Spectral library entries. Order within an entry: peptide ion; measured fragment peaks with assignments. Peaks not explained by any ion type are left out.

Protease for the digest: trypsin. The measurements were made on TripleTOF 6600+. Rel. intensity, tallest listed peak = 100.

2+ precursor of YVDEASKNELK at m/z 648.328
130.087|2 [y1-17]
136.075|5 [imm. Y]
147.113|3 [y1]
235.144|11 [a2]
260.196|5 [y2]
263.140|5 [b2]
316.112|1 [int. DEA]
378.169|3 [b3]
503.274|1 [y4]
507.203|1 [b4]
517.260|4 [y9(2+)]
566.800|2 [y10(2+)]
631.387|1 [y5]
718.401|4 [y6]
789.447|5 [y7]
918.492|3 [y8]
1016.498|3 [y9-17]
1033.517|22 [y9]
1036.467|6 [b9]
1132.581|3 [y10]
1149.547|4 [b10]
1295.652|100 [prec]
Assignment confidence: 99%

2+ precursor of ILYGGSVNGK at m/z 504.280
136.074|3 [imm. Y]
199.180|34 [a2]
227.175|27 [b2]
318.175|1 [y3]
390.238|2 [b3]
391.197|6 [y8(2+)]
447.742|2 [y9(2+)]
561.299|5 [y6]
618.319|24 [y7]
763.372|1 [y8-18]
764.367|3 [y8-17]
781.383|100 [y8]
894.455|11 [y9]
Assignment confidence: 99%

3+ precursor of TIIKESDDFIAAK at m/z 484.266
120.081|32 [imm. F]
129.102|40 [y1-18]
147.114|11 [y1]
187.144|100 [a2]
201.127|8 [y2-17]
215.142|13 [b2]
402.265|24 [y4]
549.333|11 [y5]
902.459|13 [b8]
995.467|30 [y9]
1123.562|24 [y10]
1236.653|87 [y11]
1349.734|8 [y12]
Assignment confidence: 99%